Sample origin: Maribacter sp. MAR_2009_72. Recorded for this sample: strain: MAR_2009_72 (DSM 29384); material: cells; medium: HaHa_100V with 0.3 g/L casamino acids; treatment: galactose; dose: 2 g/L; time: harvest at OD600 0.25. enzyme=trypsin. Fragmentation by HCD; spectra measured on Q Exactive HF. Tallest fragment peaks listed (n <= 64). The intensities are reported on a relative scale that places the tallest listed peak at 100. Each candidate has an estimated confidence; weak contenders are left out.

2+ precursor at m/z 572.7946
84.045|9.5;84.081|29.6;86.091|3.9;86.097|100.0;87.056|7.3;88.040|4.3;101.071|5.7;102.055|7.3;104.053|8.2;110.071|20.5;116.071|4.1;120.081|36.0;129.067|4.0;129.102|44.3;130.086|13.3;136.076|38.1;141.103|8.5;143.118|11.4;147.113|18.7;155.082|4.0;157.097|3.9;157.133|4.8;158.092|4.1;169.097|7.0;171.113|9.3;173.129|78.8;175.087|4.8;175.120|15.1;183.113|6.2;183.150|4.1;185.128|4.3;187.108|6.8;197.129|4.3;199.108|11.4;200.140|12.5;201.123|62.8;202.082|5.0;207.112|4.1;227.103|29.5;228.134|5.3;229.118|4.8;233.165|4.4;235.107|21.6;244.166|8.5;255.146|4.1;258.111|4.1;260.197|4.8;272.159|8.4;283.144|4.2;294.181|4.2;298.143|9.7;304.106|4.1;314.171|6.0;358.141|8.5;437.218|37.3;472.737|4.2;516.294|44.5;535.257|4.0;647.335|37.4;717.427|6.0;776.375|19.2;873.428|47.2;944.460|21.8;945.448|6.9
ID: SIAPEMPFPR - 0.95; or SLAPEMPFPR - 0.05
Modifications: none
Elemental formula: C52H81N13O14S
Calculated monoisotopic mass: 1143.5747 Da
Precursor error: -0.0 ppm
Precursor neutral mass: 1143.575 Da
Peak labels, assuming the first: 175.120 [y1]; 516.294 [y4]; 647.335 [y5]; 776.375 [y6]; 437.218 [y7++]; 944.460 [y8]; 472.737 [y8++]; 201.123 [b2]; 272.159 [b3]; 158.092 [y1-NH3]; 255.146 [y2-NH3]; 183.113 [b2-H2O]; 173.129 [a2]; 244.166 [a3]; 141.103 [internal AP-CO]; 157.133 [internal IA-CO]; 169.097 [internal AP]; 185.128 [internal IA]; 199.108 [internal PE-CO]; 227.103 [internal PE]; 358.141 [internal PEM]; 84.045 [E-H2O immonium]; 86.097 [L/I immonium]; 102.055 [E immonium]; 104.053 [M immonium]; 120.081 [F immonium]